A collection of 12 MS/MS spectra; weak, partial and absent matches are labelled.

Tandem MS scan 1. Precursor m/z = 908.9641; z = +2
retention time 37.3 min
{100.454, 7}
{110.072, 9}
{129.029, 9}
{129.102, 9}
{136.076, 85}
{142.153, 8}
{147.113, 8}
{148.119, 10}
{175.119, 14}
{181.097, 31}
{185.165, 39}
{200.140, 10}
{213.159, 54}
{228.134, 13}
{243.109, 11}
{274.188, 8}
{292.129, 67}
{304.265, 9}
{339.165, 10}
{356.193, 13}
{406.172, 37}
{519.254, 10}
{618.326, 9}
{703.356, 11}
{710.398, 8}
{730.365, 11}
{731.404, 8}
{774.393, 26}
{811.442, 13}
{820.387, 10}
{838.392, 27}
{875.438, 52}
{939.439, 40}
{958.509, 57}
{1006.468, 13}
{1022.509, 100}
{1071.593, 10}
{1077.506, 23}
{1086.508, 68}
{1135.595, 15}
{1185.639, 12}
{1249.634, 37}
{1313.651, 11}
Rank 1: LVYQNIFTAM[Oxidation]QAM[Oxidation]VR [highly likely]
Precursor neutral mass: 1815.914 Da; Stretches of unproven order: L1-V2, Y3-N5, A9-M13
Annotated peaks: 175.119 = y1, 274.188 = y2, 838.392 = y7, 939.439 = y8, 1086.508 = y9, 213.159 = b2, 618.326 = b5, 731.404 = b6, 703.356 = y6-64, 774.393 = y7-64, 875.438 = y8-64, 1022.509 = y9-64, 1135.595 = y10-64, 1249.634 = y11-64, 185.165 = a2, 356.193 = int. QNI, 406.172 = int. YQN, 519.254 = int. YQNI, 136.076 = imm(Y)

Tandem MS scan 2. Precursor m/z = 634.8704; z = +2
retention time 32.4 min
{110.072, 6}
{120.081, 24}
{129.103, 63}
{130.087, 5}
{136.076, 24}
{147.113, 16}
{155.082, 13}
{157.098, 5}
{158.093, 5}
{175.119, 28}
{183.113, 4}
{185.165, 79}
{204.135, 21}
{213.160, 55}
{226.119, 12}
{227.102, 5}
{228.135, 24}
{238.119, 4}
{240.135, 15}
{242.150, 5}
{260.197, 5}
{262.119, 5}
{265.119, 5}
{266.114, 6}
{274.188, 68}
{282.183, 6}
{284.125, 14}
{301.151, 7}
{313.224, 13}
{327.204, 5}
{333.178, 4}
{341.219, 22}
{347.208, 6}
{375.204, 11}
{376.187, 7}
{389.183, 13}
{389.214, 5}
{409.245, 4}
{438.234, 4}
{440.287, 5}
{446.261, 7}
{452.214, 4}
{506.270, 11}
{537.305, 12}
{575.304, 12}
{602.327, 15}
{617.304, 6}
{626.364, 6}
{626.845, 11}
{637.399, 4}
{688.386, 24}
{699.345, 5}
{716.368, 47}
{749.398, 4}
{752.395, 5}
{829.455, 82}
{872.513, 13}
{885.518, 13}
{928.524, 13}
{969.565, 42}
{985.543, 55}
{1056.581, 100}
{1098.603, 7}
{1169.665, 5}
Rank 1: VLAGVLNNVDVR [almost certain]
Precursor neutral mass: 1267.726 Da; Stretches of unproven order: N8-V9
Annotated peaks: 175.119 = y1, 274.188 = y2, 389.214 = y3, 602.327 = y5, 716.368 = y6, 829.455 = y7, 928.524 = y8, 985.543 = y9, 1056.581 = y10, 1169.665 = y11, 213.160 = b2, 341.219 = b4, 440.287 = b5, 158.093 = y1-17, 699.345 = y6-17, 185.165 = a2, 313.224 = a4, 626.364 = parent-17^2, 129.103 = int. GV-28, 157.098 = int. GV, 228.135 = int. LN, 242.150 = int. LAG, 327.204 = int. VLN

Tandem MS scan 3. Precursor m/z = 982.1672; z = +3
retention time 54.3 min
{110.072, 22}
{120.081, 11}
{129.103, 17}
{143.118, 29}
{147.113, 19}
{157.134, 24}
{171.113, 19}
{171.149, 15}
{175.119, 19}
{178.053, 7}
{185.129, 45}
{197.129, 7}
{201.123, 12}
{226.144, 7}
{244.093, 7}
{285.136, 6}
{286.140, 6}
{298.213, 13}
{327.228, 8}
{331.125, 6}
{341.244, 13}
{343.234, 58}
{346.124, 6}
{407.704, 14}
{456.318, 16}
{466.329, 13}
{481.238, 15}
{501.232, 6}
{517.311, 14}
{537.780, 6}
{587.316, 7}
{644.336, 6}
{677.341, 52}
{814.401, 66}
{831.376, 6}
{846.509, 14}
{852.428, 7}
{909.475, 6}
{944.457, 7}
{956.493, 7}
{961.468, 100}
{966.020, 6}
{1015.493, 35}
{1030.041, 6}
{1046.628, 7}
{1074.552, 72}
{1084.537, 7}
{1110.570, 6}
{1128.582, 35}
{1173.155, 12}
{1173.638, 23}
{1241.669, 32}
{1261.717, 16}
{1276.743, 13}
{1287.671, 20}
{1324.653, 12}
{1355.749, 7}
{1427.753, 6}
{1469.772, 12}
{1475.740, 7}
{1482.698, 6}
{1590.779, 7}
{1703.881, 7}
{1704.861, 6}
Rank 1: LALSEEDKEIIIDSTNVIFHC[Carbamidomethyl]AATVR [highly likely]
Precursor neutral mass: 2943.480 Da; Stretches of unproven order: L1-A2, S4-K8, S14-T15, A22-V25
Annotated peaks: 175.119 = y1, 517.311 = y5, 677.341 = y6, 814.401 = y7, 407.704 = y7^2, 961.468 = y8, 481.238 = y8^2, 1074.552 = y9, 537.780 = y9^2, 587.316 = y10^2, 1287.671 = y11, 644.336 = y11^2, 1475.740 = y13, 1590.779 = y14, 852.428 = y15^2, 1030.041 = y18^2, 185.129 = b2, 298.213 = b3, 1015.493 = b9, 1128.582 = b10, 1241.669 = b11, 1469.772 = b13, 1110.570 = b10-18, 157.134 = a2, 201.123 = int. LS, 285.136 = int. FH, 346.124 = int. SEE, 110.072 = imm(H), 120.081 = imm(F)

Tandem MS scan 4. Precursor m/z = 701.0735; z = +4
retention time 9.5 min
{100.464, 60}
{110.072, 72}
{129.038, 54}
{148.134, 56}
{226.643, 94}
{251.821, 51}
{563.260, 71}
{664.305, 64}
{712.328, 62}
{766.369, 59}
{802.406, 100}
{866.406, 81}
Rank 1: TVTHGSELAGHSSANQDSGVTTTSGPM[Oxidation]R [about even]
Precursor neutral mass: 2800.265 Da
Annotated peaks: 563.260 = y5, 664.305 = y6, 866.406 = y8, 712.328 = b7, 802.406 = y8-64, 110.072 = imm(H)

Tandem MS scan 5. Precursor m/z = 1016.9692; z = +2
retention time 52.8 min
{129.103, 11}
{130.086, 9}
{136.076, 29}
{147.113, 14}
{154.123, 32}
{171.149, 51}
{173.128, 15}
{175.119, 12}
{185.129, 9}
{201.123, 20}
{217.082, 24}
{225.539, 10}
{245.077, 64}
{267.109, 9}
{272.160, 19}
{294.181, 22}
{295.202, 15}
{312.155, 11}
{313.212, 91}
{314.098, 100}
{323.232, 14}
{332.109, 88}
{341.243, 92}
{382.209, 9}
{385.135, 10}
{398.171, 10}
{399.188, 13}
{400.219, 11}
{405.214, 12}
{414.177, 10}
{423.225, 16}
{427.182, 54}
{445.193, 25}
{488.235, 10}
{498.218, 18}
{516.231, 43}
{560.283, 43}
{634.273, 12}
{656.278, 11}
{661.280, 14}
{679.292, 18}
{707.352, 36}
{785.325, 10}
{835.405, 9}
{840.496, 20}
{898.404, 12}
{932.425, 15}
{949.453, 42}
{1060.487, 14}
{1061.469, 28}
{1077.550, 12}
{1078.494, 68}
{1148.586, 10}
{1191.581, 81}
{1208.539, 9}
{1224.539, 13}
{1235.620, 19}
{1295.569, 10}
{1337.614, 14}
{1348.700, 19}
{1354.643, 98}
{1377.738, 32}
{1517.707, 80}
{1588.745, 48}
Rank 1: DESLAYYIENQFHEFK [almost certain]
Precursor neutral mass: 2031.924 Da; Stretches of unproven order: D1-E2
Annotated peaks: 147.113 = y1, 294.181 = y2, 423.225 = y3, 560.283 = y4, 707.352 = y5, 835.405 = y6, 949.453 = y7, 1078.494 = y8, 1191.581 = y9, 1354.643 = y10, 1517.707 = y11, 1588.745 = y12, 245.077 = b2, 332.109 = b3, 445.193 = b4, 516.231 = b5, 679.292 = b6, 129.103 = y1-18, 130.086 = y1-17, 405.214 = y3-18, 932.425 = y7-17, 1060.487 = y8-18, 1061.469 = y8-17, 1337.614 = y10-17, 314.098 = b3-18, 427.182 = b4-18, 498.218 = b5-18, 661.280 = b6-18, 217.082 = a2, 488.235 = a5, 173.128 = int. SL-28, 185.129 = int. LA, 201.123 = int. SL, 267.109 = int. HE, 272.160 = int. SLA, 398.171 = int. AYY, 414.177 = int. FHE, 136.076 = imm(Y)

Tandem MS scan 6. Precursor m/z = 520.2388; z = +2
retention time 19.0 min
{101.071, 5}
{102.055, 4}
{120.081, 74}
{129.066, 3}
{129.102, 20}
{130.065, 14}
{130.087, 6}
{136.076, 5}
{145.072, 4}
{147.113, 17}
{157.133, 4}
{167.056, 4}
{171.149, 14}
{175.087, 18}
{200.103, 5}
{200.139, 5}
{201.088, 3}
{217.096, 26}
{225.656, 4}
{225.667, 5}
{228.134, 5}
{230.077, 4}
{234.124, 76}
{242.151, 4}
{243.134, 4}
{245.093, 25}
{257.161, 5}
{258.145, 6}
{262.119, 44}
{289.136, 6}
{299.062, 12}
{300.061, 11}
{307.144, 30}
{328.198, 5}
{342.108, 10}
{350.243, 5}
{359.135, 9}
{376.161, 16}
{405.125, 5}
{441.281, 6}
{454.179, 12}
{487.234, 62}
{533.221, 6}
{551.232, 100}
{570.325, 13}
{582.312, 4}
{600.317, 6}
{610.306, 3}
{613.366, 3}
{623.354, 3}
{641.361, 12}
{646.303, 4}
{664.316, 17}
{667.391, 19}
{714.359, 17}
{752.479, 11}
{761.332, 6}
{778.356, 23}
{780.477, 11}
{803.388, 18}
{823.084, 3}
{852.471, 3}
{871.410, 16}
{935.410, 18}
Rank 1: NFNLPM[Oxidation]C[Carbamidomethyl]K [almost certain]
Precursor neutral mass: 1038.463 Da; Stretches of unproven order: N1-F2
Annotated peaks: 147.113 = y1, 307.144 = y2, 454.179 = y3, 551.232 = y4, 664.316 = y5, 778.356 = y6, 262.119 = b2, 376.161 = b3, 129.102 = y1-18, 130.087 = y1-17, 289.136 = y2-18, 487.234 = y4-64, 533.221 = y4-18, 600.317 = y5-64, 714.359 = y6-64, 761.332 = y6-17, 245.093 = b2-17, 359.135 = b3-17, 234.124 = a2, 200.139 = int. NL-28, 228.134 = int. NL, 405.125 = int. PM[Oxidation]C[Carbamidomethyl], 120.081 = imm(F)

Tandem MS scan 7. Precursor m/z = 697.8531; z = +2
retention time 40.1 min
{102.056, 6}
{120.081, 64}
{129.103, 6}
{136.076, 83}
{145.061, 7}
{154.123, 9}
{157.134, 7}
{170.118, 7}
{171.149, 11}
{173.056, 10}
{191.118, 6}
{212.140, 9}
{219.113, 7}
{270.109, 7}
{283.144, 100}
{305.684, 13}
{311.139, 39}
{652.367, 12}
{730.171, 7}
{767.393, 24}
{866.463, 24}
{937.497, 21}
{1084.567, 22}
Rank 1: YFFAVDTAYVAK [highly likely]
Precursor neutral mass: 1393.692 Da; Stretches of unproven order: Y1-F2, T7-K12
Annotated peaks: 652.367 = y6, 767.393 = y7, 866.463 = y8, 937.497 = y9, 1084.567 = y10, 311.139 = b2, 129.103 = y1-18, 283.144 = a2, 191.118 = int. FA-28, 219.113 = int. FA, 120.081 = imm(F), 136.076 = imm(Y)

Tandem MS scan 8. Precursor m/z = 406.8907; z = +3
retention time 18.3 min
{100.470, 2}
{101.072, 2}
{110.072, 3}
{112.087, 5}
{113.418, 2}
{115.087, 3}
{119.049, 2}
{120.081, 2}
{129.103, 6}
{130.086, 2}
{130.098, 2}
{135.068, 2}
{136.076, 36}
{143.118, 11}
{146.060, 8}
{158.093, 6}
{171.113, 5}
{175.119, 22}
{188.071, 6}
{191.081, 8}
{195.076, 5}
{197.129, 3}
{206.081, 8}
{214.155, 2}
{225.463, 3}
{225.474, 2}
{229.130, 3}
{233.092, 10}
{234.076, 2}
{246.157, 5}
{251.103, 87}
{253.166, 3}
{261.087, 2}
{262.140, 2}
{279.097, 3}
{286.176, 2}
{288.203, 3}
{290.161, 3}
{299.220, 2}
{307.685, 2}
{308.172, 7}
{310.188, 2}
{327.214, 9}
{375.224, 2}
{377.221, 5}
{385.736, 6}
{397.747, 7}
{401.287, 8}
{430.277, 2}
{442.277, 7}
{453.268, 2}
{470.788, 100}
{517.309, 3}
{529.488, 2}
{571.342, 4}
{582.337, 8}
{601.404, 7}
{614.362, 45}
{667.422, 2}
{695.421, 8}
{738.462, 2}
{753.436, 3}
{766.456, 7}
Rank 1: DYGLRPSAIAR [almost certain]
Precursor neutral mass: 1217.650 Da; Stretches of unproven order: D1-Y2, A8-I9
Annotated peaks: 175.119 = y1, 246.157 = y2, 430.277 = y4, 517.309 = y5, 614.362 = y6, 307.685 = y6^2, 385.736 = y7^2, 442.277 = y8^2, 470.788 = y9^2, 279.097 = b2, 158.093 = y1-17, 229.130 = y2-17, 753.436 = y7-17, 377.221 = y7-17^2, 261.087 = b2-18, 251.103 = a2, 143.118 = int. GL-28, 171.113 = int. GL, 327.214 = int. GLR, 112.087 = imm(R-17), 136.076 = imm(Y)

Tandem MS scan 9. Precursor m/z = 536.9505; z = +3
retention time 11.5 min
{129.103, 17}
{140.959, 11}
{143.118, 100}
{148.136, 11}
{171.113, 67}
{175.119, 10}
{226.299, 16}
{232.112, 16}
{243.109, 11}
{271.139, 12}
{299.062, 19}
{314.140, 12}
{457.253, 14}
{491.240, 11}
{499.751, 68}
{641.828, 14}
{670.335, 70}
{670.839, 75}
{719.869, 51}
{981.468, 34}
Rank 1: AVVGNAVPC[Carbamidomethyl]GARPGGAR [highly likely]
Precursor neutral mass: 1607.830 Da; Stretches of unproven order: A1-V2, N5-V7, P8-R12, P13-A16
Annotated peaks: 175.119 = y1, 457.253 = y5, 499.751 = y10^2, 641.828 = y13^2, 670.335 = y14^2, 719.869 = y15^2, 171.113 = b2, 981.468 = y10-17, 491.240 = y10-17^2, 143.118 = a2, 243.109 = int. GNA, 271.139 = int. VGN, 670.839 = y14^2 M+1

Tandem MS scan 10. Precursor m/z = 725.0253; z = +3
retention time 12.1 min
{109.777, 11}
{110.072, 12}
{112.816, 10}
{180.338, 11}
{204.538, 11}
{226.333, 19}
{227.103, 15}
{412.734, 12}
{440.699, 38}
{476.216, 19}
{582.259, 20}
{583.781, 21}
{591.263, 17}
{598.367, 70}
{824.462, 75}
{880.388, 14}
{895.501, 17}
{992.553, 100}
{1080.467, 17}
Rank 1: SSARPEHDAETPAPEPVAGVR [highly likely]
Precursor neutral mass: 2172.054 Da; Stretches of unproven order: S1-D8, P14-E15, P16-R21
Annotated peaks: 598.367 = y6, 824.462 = y8, 412.734 = y8^2, 895.501 = y9, 992.553 = y10, 880.388 = b8, 440.699 = b8^2, 476.216 = b9^2, 1080.467 = b10, 591.263 = b11^2, 582.259 = b11-18^2, 227.103 = int. PE, 110.072 = imm(H)

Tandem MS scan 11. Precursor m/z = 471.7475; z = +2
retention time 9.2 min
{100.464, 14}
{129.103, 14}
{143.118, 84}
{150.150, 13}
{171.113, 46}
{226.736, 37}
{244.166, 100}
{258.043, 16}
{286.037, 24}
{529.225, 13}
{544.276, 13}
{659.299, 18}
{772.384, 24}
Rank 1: AVLDANDPK [almost certain]
Precursor neutral mass: 941.480 Da; Stretches of unproven order: A1-V2, A5-D7, P8-K9
Annotated peaks: 244.166 = y2, 544.276 = y5, 659.299 = y6, 772.384 = y7, 171.113 = b2, 129.103 = y1-18, 143.118 = a2

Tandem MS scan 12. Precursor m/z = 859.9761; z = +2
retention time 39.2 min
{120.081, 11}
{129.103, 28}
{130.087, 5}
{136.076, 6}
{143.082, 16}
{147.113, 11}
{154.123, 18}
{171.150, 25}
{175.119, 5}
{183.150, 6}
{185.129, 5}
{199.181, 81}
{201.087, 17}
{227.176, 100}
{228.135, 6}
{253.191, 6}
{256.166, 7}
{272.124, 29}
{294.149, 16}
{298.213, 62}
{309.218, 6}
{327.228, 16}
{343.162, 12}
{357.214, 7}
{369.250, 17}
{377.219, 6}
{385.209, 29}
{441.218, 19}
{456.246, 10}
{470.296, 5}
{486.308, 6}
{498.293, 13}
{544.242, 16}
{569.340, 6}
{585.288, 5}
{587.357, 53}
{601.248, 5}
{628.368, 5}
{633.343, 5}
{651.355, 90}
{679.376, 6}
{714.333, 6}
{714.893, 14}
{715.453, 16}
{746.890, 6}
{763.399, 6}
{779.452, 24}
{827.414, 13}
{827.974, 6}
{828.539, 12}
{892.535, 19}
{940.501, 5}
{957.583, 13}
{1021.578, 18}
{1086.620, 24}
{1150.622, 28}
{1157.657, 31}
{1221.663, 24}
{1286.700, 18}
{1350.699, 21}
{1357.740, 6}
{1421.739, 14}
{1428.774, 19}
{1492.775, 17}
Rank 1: LLAAEAEELKPLFM[Oxidation]K [almost certain]
Precursor neutral mass: 1717.938 Da; Stretches of unproven order: P11-L12
Annotated peaks: 147.113 = y1, 294.149 = y2, 441.218 = y3, 651.355 = y5, 779.452 = y6, 892.535 = y7, 1021.578 = y8, 1150.622 = y9, 1221.663 = y10, 1350.699 = y11, 1421.739 = y12, 1492.775 = y13, 746.890 = y13^2, 227.176 = b2, 298.213 = b3, 369.250 = b4, 498.293 = b5, 827.414 = b8, 940.501 = b9, 129.103 = y1-18, 130.087 = y1-17, 377.219 = y3-64, 587.357 = y5-64, 715.453 = y6-64, 828.539 = y7-64, 957.583 = y8-64, 1086.620 = y9-64, 1157.657 = y10-64, 1286.700 = y11-64, 1357.740 = y12-64, 1428.774 = y13-64, 714.893 = y13-64^2, 199.181 = a2, 470.296 = a5, 827.974 = parent-64^2, 143.082 = int. AA, 185.129 = int. LA, 201.087 = int. AE, 256.166 = int. LAA, 272.124 = int. AAE, 343.162 = int. AAEA, 385.209 = int. LAAE, 486.308 = int. KPLF, 120.081 = imm(F)

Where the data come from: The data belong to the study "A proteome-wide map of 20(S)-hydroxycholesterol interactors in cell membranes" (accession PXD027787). The specimen is from Mus musculus. Recorded for this sample: strain: NIH3T3; material: cell lysate; extract: biotinylated 20(S)-hydroxycholesterol probe pulldown. The sample was digested using trypsin. Fragmentation type: HCD.